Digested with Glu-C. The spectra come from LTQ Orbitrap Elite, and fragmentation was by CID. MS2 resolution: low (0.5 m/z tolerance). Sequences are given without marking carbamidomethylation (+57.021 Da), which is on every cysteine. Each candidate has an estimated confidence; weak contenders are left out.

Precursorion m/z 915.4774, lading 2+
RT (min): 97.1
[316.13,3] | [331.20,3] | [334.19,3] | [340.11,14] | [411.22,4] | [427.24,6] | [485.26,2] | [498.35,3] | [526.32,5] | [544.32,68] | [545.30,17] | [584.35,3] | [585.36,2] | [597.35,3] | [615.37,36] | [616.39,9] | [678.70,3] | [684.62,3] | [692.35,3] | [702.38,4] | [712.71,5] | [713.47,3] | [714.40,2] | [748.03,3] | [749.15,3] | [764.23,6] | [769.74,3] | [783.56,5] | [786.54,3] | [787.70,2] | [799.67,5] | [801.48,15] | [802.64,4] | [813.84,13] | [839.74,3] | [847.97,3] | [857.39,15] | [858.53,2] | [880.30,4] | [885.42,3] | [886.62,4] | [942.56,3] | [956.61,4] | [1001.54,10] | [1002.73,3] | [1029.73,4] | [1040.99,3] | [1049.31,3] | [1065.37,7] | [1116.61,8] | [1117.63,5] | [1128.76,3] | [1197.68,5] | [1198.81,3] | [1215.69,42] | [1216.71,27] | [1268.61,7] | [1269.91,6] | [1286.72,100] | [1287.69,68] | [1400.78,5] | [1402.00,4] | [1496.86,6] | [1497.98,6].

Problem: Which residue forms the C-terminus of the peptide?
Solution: Valine, V.

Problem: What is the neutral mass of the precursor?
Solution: That works out to 1828.940 Da: (m/z − 1.00728) × 2.

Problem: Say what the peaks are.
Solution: y3-H2O 316.13, b3 331.20, y3 334.19, y5-H2O 526.32, y5 544.32, y5 iso1 545.30, y6-H2O 597.35, y6 615.37, y6 iso1 616.39, b7 702.38, b8-H2O 783.56, b8 801.48, b8 iso1 802.64, b16 2+ 813.84, b17 2+ 857.39, b10 1001.54, b10 iso1 1002.73, y10 1029.73, b11 1116.61, b11 iso1 1117.63, y11 1128.76, b12-H2O 1197.68, b12-H2O iso1 1198.81, b12 1215.69, b12 iso1 1216.71, b13-H2O 1268.61, b13 1286.72, b13 iso1 1287.69, y14 1400.78, b15 1496.86, b15 iso1 1497.98

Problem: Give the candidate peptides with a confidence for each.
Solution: SQDVGSKVISDVAPLESV
Certainty: 0.99
Next best: none

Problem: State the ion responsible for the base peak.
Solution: It is b13 at m/z 1286.72: the first 13 residues (SQDVGSKVISDVA), charge 1+.

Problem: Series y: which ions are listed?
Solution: y3, y5, y6, y10, y11 and y14.

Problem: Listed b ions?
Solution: b3, b7, b8, b10, b11, b12, b13, b15, b16 and b17.